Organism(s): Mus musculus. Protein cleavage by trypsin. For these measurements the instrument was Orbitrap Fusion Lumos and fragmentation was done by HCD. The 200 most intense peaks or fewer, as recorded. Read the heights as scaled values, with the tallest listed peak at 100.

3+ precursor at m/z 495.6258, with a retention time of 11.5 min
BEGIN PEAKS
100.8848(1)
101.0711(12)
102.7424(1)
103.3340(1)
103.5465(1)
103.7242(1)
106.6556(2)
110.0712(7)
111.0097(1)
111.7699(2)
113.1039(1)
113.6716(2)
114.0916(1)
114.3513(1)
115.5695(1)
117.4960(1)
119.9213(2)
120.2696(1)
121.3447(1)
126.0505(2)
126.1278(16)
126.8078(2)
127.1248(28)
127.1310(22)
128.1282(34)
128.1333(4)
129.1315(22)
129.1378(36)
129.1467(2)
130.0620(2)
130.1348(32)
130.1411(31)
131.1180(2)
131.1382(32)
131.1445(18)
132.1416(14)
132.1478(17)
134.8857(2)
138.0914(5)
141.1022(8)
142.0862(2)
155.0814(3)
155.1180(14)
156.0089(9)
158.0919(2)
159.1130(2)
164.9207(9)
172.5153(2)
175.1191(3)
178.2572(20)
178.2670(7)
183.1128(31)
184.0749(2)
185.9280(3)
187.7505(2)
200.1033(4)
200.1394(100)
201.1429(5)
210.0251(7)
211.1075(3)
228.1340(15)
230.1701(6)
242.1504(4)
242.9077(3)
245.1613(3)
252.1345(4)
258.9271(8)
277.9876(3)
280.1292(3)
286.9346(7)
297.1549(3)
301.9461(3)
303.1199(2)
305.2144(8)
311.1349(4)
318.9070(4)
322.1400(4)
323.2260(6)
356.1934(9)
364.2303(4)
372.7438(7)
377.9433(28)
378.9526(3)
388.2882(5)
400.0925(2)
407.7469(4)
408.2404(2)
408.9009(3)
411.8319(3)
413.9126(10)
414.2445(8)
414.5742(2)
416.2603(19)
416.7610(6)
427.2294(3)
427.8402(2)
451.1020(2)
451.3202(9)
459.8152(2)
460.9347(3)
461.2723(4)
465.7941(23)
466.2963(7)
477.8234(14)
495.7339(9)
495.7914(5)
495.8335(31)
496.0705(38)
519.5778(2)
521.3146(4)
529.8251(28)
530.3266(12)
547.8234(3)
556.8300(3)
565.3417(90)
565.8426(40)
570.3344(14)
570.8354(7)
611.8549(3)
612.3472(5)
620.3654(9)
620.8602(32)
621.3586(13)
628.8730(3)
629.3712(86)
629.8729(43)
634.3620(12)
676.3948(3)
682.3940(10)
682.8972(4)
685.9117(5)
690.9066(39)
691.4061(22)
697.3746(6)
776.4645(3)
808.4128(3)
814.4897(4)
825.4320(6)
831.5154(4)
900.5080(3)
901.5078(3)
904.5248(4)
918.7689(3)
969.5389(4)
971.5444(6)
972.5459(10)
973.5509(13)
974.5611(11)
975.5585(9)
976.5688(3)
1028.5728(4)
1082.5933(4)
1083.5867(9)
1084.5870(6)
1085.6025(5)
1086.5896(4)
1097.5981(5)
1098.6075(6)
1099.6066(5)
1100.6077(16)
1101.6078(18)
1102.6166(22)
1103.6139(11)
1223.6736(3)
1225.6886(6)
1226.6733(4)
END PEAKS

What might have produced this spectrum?
1. NLQAQVSHRK[+304.2071]	firm

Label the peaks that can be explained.
imm(Q) at 101.0711, imm(H) at 110.0712, reporter ion at 126.1278, reporter ion at 127.1248, reporter ion at 127.1310, reporter ion at 128.1282, reporter ion at 128.1333, reporter ion at 129.1315, reporter ion at 129.1378, reporter ion at 130.1348, reporter ion at 130.1411, reporter ion at 131.1382, reporter ion at 131.1445, reporter ion at 132.1416, reporter ion at 132.1478, internal QA at 200.1033, a2 at 200.1394, a2 13C at 201.1429, b2-NH3 at 211.1075, b2 at 228.1340, internal LQ at 242.1504, cleaved tag at 305.2144, b3 at 356.1934, y3-NH3^2+ at 364.2303, y3^2+ at 372.7438, y4-NH3^2+ at 407.7469, y4^2+ at 416.2603, y4^2+ 13C at 416.7610, b4 at 427.2294, y1 at 451.3202, y5^2+ at 465.7941, y5^2+ 13C at 466.2963, y6-NH3^2+ at 521.3146, y6^2+ at 529.8251, y6^2+ 13C at 530.3266, y7-NH3^2+ at 556.8300, y7^2+ at 565.3417, y7^2+ 13C at 565.8426, y8-H2O^2+ at 620.3654, y8-NH3^2+ at 620.8602, y8-NH3^2+ 13C at 621.3586, y8^2+ at 629.3712, y8^2+ 13C at 629.8729, y9^2+ at 685.9117, y4-NH3 at 814.4897, y4 at 831.5154

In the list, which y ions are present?
y1, y3, y4, y5, y6, y7, y8 and y9.

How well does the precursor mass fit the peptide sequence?
Calculation gives m/z 495.6254, hence an error of +0.8 ppm.

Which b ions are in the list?
b2, b3 and b4.

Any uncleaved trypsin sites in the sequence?
1 missed: after R9.